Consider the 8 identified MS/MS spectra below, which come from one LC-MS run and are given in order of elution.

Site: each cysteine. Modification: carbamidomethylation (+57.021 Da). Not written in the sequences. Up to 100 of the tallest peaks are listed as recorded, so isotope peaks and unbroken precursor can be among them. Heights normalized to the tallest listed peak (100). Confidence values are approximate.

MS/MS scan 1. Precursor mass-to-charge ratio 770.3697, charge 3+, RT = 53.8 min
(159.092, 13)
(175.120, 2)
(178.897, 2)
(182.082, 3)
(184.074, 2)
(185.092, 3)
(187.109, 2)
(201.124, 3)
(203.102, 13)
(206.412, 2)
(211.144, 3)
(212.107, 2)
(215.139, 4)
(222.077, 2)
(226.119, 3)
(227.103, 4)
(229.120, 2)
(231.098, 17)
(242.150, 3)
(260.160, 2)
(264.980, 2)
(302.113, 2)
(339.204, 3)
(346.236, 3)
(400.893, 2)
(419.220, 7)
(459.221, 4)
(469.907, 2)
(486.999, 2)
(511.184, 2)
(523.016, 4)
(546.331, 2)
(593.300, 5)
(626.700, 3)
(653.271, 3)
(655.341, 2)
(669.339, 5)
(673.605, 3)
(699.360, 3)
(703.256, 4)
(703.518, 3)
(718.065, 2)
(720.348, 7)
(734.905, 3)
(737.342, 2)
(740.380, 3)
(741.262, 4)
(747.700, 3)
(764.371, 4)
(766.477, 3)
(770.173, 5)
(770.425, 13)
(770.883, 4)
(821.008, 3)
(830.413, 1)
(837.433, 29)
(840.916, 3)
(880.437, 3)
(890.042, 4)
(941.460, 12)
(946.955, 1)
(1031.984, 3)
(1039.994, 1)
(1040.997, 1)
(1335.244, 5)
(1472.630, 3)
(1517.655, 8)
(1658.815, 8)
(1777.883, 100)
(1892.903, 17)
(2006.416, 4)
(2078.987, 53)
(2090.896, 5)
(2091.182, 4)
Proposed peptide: TEWDPLQTEKEDPAGQARHT
Estimated confidence: 90%
Peak assignments: 1777.883: y16 | 2078.987: y18 | 837.433: y8 | 1892.903: y17 | 231.098: b2 | 203.102: a2 | 159.092: imm W | 720.348: y13 2+ | 419.220: y8 2+ | 669.339: y6 | 242.150: int. LQ | 211.144: int. PL | 880.437: y16-H2O 2+ | 840.916: y15 2+ | 226.119: int. PAG | 740.380: y7 | 339.204: int. PLQ | 302.113: int. WD | 1039.994: y18 2+ | 946.955: y17 2+

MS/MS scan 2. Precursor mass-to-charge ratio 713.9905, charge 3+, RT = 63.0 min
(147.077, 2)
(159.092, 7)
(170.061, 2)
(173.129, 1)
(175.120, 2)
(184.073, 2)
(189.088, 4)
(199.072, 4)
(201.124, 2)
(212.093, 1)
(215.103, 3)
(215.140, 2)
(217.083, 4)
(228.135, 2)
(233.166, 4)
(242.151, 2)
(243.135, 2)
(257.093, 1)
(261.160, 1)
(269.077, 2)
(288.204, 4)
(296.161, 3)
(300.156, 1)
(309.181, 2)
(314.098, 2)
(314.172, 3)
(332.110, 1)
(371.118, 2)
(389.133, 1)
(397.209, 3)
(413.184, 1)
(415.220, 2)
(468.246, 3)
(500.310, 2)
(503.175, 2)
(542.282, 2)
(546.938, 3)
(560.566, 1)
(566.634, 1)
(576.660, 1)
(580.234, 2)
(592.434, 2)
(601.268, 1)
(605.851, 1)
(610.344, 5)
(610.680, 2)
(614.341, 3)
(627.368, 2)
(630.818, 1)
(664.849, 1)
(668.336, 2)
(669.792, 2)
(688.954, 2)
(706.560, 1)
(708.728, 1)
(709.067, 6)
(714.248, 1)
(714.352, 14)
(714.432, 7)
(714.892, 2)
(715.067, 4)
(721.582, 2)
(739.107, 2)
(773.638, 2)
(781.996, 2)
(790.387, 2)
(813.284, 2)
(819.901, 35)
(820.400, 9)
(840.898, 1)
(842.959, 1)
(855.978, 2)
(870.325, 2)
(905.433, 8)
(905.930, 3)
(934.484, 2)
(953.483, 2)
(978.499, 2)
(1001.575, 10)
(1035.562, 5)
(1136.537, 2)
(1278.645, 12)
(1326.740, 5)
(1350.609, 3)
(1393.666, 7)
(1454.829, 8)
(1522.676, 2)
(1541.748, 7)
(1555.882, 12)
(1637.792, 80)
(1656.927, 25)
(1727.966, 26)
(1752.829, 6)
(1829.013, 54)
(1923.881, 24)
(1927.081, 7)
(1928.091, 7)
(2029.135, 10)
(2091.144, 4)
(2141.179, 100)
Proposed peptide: DTDGNPFDQDIYGREELR
Estimated confidence: 99%
Peak assignments: 1637.792: y13 | 1923.881: y16 | 1278.645: y10 | 1393.666: y11 | 1035.562: y8 | 199.072: b2-H2O | 217.083: b2 | 189.088: a2 | 288.204: y2 | 503.175: b5 | 314.098: b3-H2O | 371.118: b4-H2O | 175.120: y1 | 332.110: b3 | 389.133: b4 | 630.818: y10-H2O 2+

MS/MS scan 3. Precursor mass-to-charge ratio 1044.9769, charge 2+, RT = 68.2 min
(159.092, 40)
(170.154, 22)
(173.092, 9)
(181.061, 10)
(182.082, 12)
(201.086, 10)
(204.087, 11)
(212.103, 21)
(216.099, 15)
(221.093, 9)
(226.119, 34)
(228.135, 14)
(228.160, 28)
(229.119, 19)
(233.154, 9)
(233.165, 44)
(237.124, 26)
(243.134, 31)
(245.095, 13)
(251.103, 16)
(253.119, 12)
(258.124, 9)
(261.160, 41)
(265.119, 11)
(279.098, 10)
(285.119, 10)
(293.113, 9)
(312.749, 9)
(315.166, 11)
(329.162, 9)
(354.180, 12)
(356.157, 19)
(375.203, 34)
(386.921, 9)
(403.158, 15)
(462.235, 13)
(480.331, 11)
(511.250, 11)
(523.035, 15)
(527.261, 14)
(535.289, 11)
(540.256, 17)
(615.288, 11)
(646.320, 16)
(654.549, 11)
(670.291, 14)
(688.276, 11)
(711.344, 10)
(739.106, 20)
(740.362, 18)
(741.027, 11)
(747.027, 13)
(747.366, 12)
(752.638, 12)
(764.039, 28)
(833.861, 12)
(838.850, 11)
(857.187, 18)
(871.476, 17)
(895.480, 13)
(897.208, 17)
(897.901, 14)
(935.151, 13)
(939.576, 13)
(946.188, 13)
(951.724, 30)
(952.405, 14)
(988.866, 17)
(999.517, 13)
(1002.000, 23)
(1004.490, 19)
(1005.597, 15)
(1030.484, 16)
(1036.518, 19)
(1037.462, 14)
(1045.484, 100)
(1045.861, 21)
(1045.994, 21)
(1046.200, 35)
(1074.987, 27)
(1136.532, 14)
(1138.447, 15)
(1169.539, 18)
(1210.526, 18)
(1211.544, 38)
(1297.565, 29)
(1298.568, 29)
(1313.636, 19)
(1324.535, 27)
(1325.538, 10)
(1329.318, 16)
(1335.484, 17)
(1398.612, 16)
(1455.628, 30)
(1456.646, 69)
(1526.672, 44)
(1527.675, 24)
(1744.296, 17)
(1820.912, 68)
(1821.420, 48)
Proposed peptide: FLNSTAGTSGGAYDHSYVEL
Estimated confidence: 90%
Peak assignments: 1526.672: y15 | 233.165: a2 | 261.160: b2 | 375.203: b3 | 243.134: y2-H2O | 1455.628: y14 | 1298.568: y12 13C | 1297.565: y12 | 1527.675: y15 13C | 1210.526: y11 | 1398.612: y13 | 462.235: b4 | 747.366: y6

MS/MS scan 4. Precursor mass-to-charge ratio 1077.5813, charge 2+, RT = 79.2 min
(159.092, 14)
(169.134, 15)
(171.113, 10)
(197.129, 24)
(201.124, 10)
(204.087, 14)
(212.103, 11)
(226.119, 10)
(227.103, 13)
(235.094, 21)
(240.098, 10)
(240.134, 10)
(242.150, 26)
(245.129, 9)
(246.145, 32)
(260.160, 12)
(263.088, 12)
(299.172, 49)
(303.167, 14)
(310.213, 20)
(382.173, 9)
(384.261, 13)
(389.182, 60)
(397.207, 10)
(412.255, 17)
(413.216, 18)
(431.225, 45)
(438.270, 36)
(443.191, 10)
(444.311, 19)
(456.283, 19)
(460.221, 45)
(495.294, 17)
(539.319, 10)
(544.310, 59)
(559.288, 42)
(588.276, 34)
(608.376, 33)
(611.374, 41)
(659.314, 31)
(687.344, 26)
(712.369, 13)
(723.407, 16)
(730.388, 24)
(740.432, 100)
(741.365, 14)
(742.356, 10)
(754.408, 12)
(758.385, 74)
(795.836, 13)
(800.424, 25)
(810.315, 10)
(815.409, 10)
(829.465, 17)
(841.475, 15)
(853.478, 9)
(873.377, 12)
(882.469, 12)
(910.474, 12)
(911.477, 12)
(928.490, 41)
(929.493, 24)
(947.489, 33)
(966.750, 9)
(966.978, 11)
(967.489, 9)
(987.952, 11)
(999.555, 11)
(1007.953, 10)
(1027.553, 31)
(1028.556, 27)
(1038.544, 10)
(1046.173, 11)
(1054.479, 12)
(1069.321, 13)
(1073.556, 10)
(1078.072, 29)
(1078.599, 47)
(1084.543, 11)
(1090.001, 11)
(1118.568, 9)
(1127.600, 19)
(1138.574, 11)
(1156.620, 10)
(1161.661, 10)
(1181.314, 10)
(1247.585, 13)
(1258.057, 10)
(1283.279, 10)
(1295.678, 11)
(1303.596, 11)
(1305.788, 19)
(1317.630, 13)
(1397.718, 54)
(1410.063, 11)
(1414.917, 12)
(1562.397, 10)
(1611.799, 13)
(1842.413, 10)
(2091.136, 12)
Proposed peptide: AGAPYQAVGLVQGTTPVLQGLN
Estimated confidence: 99%
Peak assignments: 740.432: y7 | 758.385: b8 | 389.182: int. PYQ | 544.310: y5 | 1397.718: b15-NH3 | 299.172: int. QAV | 460.221: b5 | 431.225: y4 | 559.288: int. PYQAV | 928.490: b10 | 438.270: int. PVLQ | 588.276: b6 | 608.376: int. PVLQGL | 246.145: y2 | 659.314: b7 | 1027.553: b11 | 1028.556: b11 13C | 929.493: b10 13C | 730.388: a8 | 310.213: int. PVL | 1127.600: y11 | 413.216: y4-H2O | 412.255: int. LQGL | 495.294: int. PVLQG | 723.407: y7-NH3 | 841.475: y8 | 741.365: b8-NH3 | 303.167: y3 | 910.474: b10-H2O | 911.477: b10-H2O 13C | 1295.678: b14-H2O | 999.555: y10 | 226.119: int. GAP | 815.409: b9

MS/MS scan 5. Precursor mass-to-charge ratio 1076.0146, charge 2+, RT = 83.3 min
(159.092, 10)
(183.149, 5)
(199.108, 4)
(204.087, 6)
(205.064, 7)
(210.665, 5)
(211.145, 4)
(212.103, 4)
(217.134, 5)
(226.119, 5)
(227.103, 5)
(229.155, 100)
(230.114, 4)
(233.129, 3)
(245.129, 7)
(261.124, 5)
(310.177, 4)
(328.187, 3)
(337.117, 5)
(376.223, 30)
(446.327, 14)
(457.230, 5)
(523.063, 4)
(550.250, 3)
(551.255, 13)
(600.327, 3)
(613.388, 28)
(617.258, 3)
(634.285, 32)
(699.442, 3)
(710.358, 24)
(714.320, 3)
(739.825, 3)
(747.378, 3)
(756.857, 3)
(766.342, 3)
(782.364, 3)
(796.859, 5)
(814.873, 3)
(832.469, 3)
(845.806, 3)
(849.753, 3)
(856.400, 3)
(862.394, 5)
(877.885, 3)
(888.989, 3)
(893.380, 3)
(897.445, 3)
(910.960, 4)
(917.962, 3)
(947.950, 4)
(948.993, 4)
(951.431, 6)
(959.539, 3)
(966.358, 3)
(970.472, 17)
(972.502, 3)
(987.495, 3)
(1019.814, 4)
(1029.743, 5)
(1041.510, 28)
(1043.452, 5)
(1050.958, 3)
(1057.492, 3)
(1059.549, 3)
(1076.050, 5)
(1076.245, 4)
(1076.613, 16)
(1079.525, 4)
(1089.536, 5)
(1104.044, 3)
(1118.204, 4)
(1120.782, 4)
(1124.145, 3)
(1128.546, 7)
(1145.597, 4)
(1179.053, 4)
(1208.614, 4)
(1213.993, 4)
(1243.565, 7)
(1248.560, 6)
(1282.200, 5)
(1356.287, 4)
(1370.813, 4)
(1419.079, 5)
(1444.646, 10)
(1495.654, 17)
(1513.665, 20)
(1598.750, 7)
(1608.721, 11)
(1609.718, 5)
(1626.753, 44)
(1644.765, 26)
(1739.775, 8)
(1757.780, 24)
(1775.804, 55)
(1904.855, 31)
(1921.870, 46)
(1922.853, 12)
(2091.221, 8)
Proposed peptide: SGPRTPNPYASDNSSLMFPI
Estimated confidence: 99%
Peak assignments: 229.155: y2 | 1775.804: b17 | 1626.753: b16-H2O | 1904.855: b18-H2O | 376.223: y3 | 1041.510: b10 | 1644.765: b16 | 710.358: b7 | 1757.780: b17-H2O | 1513.665: b15-H2O | 970.472: b9 | 1444.646: b14 | 245.129: int. FP | 1128.546: b11 | 1243.565: b12 | 217.134: int. FP-CO | 261.124: int. PY | 212.103: int. PN | 199.108: int. TP | 211.145: y2-H2O | 766.342: b15 2+ | 714.320: b14-NH3 2+ | 233.129: int. PY-CO

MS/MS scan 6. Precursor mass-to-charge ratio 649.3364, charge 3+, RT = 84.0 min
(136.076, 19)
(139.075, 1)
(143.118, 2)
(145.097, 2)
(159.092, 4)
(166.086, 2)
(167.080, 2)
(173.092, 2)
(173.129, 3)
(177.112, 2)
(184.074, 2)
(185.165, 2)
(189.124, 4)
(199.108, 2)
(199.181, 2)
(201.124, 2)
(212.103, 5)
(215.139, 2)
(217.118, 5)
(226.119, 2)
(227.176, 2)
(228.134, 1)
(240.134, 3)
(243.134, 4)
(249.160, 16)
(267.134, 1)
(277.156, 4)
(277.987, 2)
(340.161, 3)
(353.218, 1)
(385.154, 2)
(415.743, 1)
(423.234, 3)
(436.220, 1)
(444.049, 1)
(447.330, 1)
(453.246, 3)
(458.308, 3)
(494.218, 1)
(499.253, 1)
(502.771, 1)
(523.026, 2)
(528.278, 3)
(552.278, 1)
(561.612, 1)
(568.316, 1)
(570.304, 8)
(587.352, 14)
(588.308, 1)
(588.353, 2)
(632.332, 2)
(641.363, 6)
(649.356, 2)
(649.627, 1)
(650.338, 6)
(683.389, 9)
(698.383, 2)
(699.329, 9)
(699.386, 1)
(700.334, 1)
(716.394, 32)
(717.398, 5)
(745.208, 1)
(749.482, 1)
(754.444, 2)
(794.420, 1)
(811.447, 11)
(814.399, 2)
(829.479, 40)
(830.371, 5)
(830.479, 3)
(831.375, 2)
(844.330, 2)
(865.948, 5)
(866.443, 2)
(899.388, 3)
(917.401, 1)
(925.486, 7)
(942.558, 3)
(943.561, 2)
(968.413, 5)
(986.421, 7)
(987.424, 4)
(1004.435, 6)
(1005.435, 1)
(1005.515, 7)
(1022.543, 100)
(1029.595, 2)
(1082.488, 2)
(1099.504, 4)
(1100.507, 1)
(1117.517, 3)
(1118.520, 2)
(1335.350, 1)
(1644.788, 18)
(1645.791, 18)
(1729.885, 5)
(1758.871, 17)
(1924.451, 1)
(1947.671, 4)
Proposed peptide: (-17.03)-QKTGTAEMSSILEERILG
Estimated confidence: 99%
Peak assignments: 829.479: y7 | 716.394: y6 | 1645.791: b15 13C | 1644.788: b15 | 587.352: y5 | 699.329: b7 | 986.421: b10-H2O | 1004.435: b10 | 717.398: y6 13C | 830.371: b8 | 987.424: b10-H2O 13C | 1099.504: b11-H2O | 189.124: y2 | 528.278: int. LEER | 830.479: y7 13C | 1117.517: b11 | 240.134: b2 | 942.558: y8 | 899.388: b9-H2O | 458.308: y4 | 588.353: y5 13C | 1029.595: y9 | 831.375: b8 13C | 943.561: y8 13C | 698.383: y6-H2O | 1118.520: b11 13C | 700.334: b7 13C | 1005.435: b10 13C | 552.278: b6-H2O | 499.253: b5 | 917.401: b9 | 1100.507: b11-H2O 13C | 699.386: y6-H2O 13C

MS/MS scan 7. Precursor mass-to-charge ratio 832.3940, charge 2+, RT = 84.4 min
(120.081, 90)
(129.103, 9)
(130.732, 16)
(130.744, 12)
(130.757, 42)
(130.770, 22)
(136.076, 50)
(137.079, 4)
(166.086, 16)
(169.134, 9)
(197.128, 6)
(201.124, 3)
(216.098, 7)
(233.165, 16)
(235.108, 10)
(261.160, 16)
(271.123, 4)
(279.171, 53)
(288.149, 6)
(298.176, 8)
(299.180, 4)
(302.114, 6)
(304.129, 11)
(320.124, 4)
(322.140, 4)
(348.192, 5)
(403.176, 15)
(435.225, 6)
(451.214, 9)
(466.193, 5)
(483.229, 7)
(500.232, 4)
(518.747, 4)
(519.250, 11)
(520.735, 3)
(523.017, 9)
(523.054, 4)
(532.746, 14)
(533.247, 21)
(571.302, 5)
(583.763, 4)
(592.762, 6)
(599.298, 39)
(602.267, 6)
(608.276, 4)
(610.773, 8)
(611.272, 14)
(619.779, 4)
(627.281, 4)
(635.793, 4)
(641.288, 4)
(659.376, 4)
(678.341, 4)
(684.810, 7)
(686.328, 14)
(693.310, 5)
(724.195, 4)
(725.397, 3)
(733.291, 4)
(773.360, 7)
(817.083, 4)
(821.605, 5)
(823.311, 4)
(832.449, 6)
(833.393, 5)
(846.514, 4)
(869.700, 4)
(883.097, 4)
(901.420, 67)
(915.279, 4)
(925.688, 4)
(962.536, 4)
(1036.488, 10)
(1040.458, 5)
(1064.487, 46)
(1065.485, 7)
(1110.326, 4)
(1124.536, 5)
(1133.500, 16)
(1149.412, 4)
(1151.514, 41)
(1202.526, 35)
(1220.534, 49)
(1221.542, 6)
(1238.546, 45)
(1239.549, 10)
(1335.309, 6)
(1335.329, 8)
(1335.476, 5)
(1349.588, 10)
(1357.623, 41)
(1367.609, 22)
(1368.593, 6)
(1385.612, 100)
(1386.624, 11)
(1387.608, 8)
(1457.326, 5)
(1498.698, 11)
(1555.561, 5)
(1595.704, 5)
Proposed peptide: MRDPVSSQYSSFLF
Estimated confidence: 99%
Peak assignments: 1385.612: b12 | 120.081: imm F | 901.420: b8 | 279.171: y2 | 136.076: imm Y | 1220.534: b11-H2O | 1064.487: b9 | 1238.546: b11 | 1357.623: a12 | 1151.514: b10 | 599.298: b5 | 1367.609: b12-H2O | 166.086: y1 | 261.160: y2-H2O | 1133.500: b10-H2O | 403.176: b3 | 532.746: b9 2+ | 686.328: b6 | 304.129: int. SSF-H2O | 1498.698: b13 | 1386.624: b12 13C | 235.108: int. SF | 1239.549: b11 13C | 1036.488: a9 | 451.214: b8 2+ | 169.134: int. PV-CO | 610.773: b11-H2O 2+ | 773.360: b7 | 216.098: int. SQ | 1065.485: b9 13C | 197.128: int. PV | 288.149: b2 | 1368.593: b12-NH3 | 435.225: int. SSFL | 1221.542: b11-H2O 13C | 693.310: b12 2+ | 571.302: a5 | 466.193: int. SSQY | 348.192: int. SFL | 500.232: b4 | 619.779: b11 2+ | 137.079: imm Y 13C | 271.123: b2-NH3 | 322.140: int. SSF

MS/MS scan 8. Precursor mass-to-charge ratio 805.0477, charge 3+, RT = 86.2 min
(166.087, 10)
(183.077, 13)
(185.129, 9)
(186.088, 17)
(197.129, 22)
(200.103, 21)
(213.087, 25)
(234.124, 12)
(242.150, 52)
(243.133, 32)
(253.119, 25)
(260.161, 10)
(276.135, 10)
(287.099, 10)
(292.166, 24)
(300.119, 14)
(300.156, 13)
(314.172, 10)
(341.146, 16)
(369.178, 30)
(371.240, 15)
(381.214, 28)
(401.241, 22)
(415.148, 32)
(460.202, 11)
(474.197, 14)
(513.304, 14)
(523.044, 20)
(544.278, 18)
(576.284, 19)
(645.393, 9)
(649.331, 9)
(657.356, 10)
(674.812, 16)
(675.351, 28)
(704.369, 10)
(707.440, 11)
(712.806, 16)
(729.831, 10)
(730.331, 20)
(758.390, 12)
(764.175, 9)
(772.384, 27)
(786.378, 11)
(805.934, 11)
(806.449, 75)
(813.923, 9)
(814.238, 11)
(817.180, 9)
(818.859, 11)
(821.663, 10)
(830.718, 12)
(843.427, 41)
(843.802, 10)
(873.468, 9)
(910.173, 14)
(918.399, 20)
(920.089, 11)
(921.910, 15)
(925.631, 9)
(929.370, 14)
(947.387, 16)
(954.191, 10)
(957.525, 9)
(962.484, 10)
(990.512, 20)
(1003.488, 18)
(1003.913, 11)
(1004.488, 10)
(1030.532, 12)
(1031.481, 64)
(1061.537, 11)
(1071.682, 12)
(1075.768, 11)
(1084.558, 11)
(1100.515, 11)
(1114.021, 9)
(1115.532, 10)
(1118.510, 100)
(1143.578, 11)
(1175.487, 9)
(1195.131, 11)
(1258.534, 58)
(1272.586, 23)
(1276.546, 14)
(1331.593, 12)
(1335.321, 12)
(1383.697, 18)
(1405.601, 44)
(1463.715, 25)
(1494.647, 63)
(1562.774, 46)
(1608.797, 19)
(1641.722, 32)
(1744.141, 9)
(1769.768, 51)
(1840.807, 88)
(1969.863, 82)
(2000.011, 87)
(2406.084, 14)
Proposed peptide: EVHHGEEEVETFAFQAEIAQL
Estimated confidence: 99%
Peak assignments: 1840.807: b16 | 1969.863: b17 | 1494.647: b13 | 1258.534: b11-H2O | 242.150: y2-H2O | 1769.768: b15 | 1405.601: b12-H2O | 243.133: y2-NH3 | 1641.722: b14 | 990.512: y9 | 947.387: b8 | 929.370: b8-H2O | 474.197: b8 2+ | 1276.546: b11 | 314.172: y3-NH3 | 260.161: y2 | 1175.487: b10
Likely also present: SPDDPSRYISPDQLADLYKSF/3 at m/z 805.39, with 166.087: y1 | 253.119: y2 | 300.119: b3 | 381.214: y3 | 415.148: b4 | 544.278: y4 | 772.384: y6 | 843.427: y7 | 918.399: b8 | 1031.481: b9 | 1118.510: b10 | 2000.011: y17

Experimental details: The sample is from Homo sapiens. The study profiles MHC class I-presented peptides of human induced pluripotent stem cells to find pluripotency-associated peptides that could serve as shared tumor-specific antigens. Three iPSC lines were analysed either untreated or after interferon gamma treatment to raise MHC-I levels, each in two technical injections. Cell pellets lysed in detergent buffer, MHC-I complexes immunoprecipitated with W6/32 beads, acid-eluted, peptides desalted on C18 stage tips; nanoLC C18 (56 or 106 min gradient) on Q Exactive HF, positive mode, top-20 DDA. The sample: strain: Fibro-iPSC; material: cells; treatment: untreated; extract: MHC class I immunoprecipitation (W6/32). Undigested sample; no protease applied. The mass spectrometer used for acquisition was Q Exactive HF.